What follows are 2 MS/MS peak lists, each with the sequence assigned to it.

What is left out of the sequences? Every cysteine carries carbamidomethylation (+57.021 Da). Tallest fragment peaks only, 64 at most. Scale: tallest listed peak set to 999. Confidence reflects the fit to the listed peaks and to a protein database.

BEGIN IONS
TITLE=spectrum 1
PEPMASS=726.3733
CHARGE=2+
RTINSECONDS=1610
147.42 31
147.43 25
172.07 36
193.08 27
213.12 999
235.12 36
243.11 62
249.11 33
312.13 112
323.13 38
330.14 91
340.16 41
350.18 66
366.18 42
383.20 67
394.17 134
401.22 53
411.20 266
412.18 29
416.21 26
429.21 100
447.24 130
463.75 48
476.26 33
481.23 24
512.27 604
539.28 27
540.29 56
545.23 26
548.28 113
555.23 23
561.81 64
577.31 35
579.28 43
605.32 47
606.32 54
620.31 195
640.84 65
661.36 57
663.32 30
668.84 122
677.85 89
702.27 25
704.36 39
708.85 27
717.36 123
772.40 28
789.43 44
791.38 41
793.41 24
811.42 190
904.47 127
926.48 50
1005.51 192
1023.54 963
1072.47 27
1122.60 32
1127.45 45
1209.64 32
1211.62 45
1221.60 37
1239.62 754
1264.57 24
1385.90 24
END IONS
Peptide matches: {"GNASVPHQLTPHPP": "99%"}
Modified residues: none; Theoretical neutral mass: 1450.7317 Da; Precursor error: +0.2 ppm; Measured neutral mass: 1450.732 Da
Fragment assignments: b2 at 172.07 | y2 at 213.12 | int(PH) at 235.12 | b3 at 243.11 | b4-H2O at 312.13 | b4 at 330.14 | y3 at 350.18 | a5 at 401.22 | b5-H2O at 411.20 | b5-NH3 at 412.18 | b5 at 429.21 | y4 at 447.24 | y8++ at 463.75 | int(PHQL) at 476.26 | y9++ at 512.27 | y5 at 548.28 | y10++ at 561.81 | int(PHQLT) at 577.31 | y11++ at 605.32 | b12++ at 620.31 | y12++ at 640.84 | y6 at 661.36 | b7 at 663.32 | b13++ at 668.84 | precursor-H2O++ at 717.36 | y7-NH3 at 772.40 | y7 at 789.43 | b8 at 791.38 | b9 at 904.47 | y8 at 926.48 | b10 at 1005.51 | y9 at 1023.54 | y10 at 1122.60 | y11 at 1209.64 | a12 at 1211.62 | b12-H2O at 1221.60 | b12 at 1239.62

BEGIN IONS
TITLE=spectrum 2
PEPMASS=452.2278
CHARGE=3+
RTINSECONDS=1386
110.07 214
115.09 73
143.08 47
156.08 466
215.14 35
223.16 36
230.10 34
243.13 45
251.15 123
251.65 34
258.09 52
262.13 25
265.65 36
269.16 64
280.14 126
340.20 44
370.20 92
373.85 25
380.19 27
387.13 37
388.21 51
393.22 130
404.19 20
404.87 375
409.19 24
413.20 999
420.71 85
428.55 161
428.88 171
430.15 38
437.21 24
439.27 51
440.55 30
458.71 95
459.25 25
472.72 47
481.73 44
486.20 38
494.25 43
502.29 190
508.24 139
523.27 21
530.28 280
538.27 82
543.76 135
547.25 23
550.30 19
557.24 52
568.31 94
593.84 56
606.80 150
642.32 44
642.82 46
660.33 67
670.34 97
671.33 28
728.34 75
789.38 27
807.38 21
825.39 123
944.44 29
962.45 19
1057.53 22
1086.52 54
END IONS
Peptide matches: {"AAHLHPCEVALH": "99%"}
Modified residues: only the fixed ones; Theoretical neutral mass: 1353.6612 Da; Precursor error: +0.3 ppm; Measured neutral mass: 1353.662 Da
Fragment assignments: immonium H at 110.07 | a2 at 115.09 | b2 at 143.08 | y1 at 156.08 | int(PC-CO) at 230.10 | y2-H2O at 251.15 | int(PC) at 258.09 | b3-H2O at 262.13 | b5++ at 265.65 | y2 at 269.16 | b3 at 280.14 | y3 at 340.20 | int(PCE) at 387.13 | int(HLH) at 388.21 | b4 at 393.22 | y7-H2O++ at 404.19 | y10+++ at 404.87 | y7++ at 413.20 | y11+++ at 428.55 | y11+++ isotope at 428.88 | y4 at 439.27 | b8++ at 458.71 | int(AHLH) at 459.25 | y8-H2O++ at 472.72 | y8++ at 481.73 | int(PCEV) at 486.20 | a5 at 502.29 | b9++ at 508.24 | b5 at 530.28 | y9++ at 538.27 | b10++ at 543.76 | y5-H2O at 550.30 | int(PCEVA) at 557.24 | y5 at 568.31 | y10++ at 606.80 | y11++ at 642.32 | y11++ isotope at 642.82 | y6 at 728.34 | y7-H2O at 807.38 | y7 at 825.39 | y8-H2O at 944.44 | y8 at 962.45 | y9-H2O at 1057.53 | b10 at 1086.52

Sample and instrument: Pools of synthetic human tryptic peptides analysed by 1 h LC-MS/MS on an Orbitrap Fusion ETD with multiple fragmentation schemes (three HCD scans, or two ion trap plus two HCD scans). Fragmentation = HCD. Origin: chemical peptide synthesis.